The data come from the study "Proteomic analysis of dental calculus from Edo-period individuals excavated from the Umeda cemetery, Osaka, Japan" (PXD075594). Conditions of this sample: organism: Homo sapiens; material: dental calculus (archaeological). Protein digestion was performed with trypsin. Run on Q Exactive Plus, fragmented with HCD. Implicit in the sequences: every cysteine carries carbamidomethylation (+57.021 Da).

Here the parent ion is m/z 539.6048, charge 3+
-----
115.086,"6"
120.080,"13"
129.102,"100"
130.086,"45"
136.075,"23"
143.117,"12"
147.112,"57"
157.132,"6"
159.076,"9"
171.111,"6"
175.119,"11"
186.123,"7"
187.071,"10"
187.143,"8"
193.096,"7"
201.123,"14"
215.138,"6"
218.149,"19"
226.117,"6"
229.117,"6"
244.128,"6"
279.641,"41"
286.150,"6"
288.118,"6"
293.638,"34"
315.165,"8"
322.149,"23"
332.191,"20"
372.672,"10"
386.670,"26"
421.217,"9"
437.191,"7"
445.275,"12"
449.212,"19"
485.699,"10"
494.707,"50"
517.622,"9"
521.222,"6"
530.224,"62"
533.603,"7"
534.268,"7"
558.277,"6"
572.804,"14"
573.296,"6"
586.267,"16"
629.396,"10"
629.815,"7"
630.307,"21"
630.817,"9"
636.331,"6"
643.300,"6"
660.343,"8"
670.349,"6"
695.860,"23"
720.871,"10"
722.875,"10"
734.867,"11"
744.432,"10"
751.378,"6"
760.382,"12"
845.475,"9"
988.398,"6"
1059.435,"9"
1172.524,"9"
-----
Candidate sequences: {"REYHGETDALINAK": 0.99}
Mods: none
Molecular formula: C69H109N21O24
Explained intensity: 66%
Bonds covered: 12 of 13
Observed mass: 1615.793 Da
What each peak is: 129.102 y1-H2O, 130.086 y1-NH3, 136.075 imm(Y), 147.112 y1, 159.076 internal GE-CO, 187.071 internal GE, 201.123 y2-NH3, 218.149 y2, 286.150 b2, 288.118 internal GET, 293.638 b4++, 315.165 y3-NH3, 322.149 b5++, 332.191 y3, 386.670 b6++, 421.217 a3, 437.191 b7++, 445.275 y4, 449.212 b3, 485.699 b8-H2O++, 494.707 b8++, 521.222 b9-H2O++, 530.224 b9++, 533.603 parent-H2O+++, 558.277 a4, 586.267 b4, 629.396 y6, 845.475 y8, 988.398 b8, 1059.435 b9, 1172.524 b10